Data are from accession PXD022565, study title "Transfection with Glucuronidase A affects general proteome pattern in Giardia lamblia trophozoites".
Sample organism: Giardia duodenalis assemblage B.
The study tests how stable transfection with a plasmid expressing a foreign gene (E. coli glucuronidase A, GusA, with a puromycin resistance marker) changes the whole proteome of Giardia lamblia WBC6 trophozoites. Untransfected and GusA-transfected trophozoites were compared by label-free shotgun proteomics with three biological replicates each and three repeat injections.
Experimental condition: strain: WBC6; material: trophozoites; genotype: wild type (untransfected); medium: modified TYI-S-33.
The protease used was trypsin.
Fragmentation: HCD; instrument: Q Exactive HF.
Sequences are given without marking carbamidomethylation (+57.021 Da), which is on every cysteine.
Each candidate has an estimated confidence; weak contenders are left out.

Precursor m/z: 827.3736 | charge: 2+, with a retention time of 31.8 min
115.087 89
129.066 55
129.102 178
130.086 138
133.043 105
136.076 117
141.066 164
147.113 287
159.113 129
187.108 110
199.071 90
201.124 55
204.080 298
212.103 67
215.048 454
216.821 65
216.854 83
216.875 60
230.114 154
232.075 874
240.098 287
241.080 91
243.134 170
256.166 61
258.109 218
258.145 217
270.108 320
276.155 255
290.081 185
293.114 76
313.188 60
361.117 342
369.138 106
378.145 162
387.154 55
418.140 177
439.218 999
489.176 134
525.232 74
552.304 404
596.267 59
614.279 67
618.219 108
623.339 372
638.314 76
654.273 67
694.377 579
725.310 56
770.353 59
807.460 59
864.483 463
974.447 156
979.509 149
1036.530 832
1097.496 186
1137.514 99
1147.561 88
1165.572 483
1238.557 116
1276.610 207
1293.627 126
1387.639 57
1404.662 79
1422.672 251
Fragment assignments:
439.218 y3
232.075 b2
1036.530 y10
694.377 y6
1165.572 y11
864.483 y8
552.304 y4
623.339 y5
361.117 b3
204.080 a2
147.113 y1
240.098 int. EQ-H2O
276.155 y2
1422.672 y13
258.109 int. EQ
258.145 y2-H2O
1276.610 y12-NH3
290.081 int. CE
129.102 y1-H2O
418.140 int. CEQ
230.114 int. EQ-CO
979.509 y9
130.086 y1-NH3
489.176 b4
1293.627 y12
136.076 Imm-Y
618.219 b5
369.138 int. EQE-H2O
133.043 Imm-C(cam)
1147.561 y11-H2O
1404.662 y13-H2O
638.314 y12-H2O^2
293.114 int. YE
256.166 int. LAA
313.188 int. GLAA
807.460 y7
387.154 int. EQE
Best match: ACEQEGDGLAAIYEK, low; or ACEQEGDGIAAIYEK, low
Measured neutral mass: 1652.733 Da